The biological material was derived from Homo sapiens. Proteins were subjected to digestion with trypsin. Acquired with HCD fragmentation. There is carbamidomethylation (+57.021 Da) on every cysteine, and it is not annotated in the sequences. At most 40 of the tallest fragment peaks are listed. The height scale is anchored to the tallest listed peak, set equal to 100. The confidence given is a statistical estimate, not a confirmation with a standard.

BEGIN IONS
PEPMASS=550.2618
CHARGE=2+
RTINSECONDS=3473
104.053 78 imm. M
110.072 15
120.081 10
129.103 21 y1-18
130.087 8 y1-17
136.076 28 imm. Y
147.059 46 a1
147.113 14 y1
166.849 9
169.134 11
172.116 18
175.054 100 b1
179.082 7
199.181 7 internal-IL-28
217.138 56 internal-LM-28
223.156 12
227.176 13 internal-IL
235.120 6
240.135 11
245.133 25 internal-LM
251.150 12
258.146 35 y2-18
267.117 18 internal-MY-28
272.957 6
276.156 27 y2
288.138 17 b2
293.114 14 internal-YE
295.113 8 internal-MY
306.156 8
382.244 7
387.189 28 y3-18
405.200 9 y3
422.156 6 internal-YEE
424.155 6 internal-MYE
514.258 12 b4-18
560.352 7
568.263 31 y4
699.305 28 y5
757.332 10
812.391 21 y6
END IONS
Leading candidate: [Carbamyl]-MILMYEEK, 99%
Mods: carbamylation on the N-terminus | Formula: C48H78N10O15S2 | Mass error: +0.1 ppm | Cleavages seen: 7 of 7 | Source protein: Allograft inflammatory factor 1 (AIF1, P55008) | Neutral mass: 1098.509 Da | Stretches of unproven order: none